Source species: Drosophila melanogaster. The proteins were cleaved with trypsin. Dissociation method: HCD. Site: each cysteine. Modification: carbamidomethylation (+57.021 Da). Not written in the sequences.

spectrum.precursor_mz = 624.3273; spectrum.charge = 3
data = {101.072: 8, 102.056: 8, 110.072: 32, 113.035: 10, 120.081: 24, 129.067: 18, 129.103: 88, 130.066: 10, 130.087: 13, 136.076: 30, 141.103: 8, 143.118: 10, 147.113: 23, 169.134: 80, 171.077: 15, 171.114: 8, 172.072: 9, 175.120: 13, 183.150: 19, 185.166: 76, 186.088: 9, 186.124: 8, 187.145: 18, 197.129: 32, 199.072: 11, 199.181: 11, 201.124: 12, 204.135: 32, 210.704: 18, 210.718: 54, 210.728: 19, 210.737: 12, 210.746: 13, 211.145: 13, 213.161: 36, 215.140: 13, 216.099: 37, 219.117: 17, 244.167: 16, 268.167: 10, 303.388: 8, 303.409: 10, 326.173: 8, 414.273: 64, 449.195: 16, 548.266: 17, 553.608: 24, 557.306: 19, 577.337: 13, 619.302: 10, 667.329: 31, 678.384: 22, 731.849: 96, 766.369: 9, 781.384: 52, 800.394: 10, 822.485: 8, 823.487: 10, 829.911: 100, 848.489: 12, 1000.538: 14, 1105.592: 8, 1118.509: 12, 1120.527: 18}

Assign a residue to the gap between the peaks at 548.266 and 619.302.
Taking the difference yields 71.036, in agreement with alanine (A), residue mass 71.037.

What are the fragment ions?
{"y1 +R": 175.120, "y4 +GCG": 449.195, "y5 +V": 548.266, "y6 +A": 619.302, "y7 +F": 766.369, "y10 +PQE": 1120.527, "y12^2 +GR": 667.329, "y13^2 +E": 731.849, "y14^2 +V": 781.384, "y15^2 +P": 829.911, "y15^3": 553.608, "b2 +VL": 213.161, "b6-18": 577.337, "a2": 185.166, "PVE internal": 326.173, "immonium Q": 101.072, "immonium E": 102.056, "immonium F": 120.081}

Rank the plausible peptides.
* VLPVEGRPQEFAVGCGR, probability 99%